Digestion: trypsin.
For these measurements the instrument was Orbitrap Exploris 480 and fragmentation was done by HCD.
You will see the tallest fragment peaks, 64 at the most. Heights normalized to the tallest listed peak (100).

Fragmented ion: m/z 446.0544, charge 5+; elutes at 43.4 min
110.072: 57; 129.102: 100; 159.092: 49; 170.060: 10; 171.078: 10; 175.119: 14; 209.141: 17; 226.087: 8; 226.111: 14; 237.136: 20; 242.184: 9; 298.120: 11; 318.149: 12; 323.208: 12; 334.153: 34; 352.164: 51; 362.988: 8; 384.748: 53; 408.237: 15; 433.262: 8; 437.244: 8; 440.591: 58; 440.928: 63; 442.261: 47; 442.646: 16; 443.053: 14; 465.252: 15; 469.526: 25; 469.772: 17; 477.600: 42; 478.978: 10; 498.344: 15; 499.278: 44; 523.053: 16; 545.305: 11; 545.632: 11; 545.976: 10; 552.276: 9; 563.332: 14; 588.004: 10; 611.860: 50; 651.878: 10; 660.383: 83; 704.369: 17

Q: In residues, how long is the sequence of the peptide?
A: Peptide length = 19 residues.

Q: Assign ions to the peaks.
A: 110.072 (Imm-H) | 159.092 (Imm-W) | 175.119 (y1) | 209.141 (a2) | 237.136 (b2) | 323.208 (internal PPK) | 334.153 (b3-H2O) | 352.164 (b3) | 384.748 (y7++) | 408.237 (y11+++) | 433.262 (y8-H2O++) | 440.591 (y12+++) | 440.928 (y12+++ 13C) | 442.261 (y8++) | 442.646 (precursor-NH3^5) | 465.252 (b4) | 498.344 (y4) | 499.278 (y9++) | 545.305 (y14+++) | 563.332 (y10++) | 588.004 (y15+++) | 611.860 (y11++) | 651.878 (y12-NH3++) | 660.383 (y12++)

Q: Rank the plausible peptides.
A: HVDLKWQPPKNDGGRPILR - 0.99

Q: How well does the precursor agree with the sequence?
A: Error +7.8 ppm vs. calculated m/z 446.0509.

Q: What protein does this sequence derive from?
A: Titin (TTN, A0ABM5EUM0, Pogona vitticeps), residues 16271 to 16289.

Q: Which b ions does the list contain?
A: b2, b3 and b4.

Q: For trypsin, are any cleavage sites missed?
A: Missed cleavages: 2; C-terminal to K5 and K10.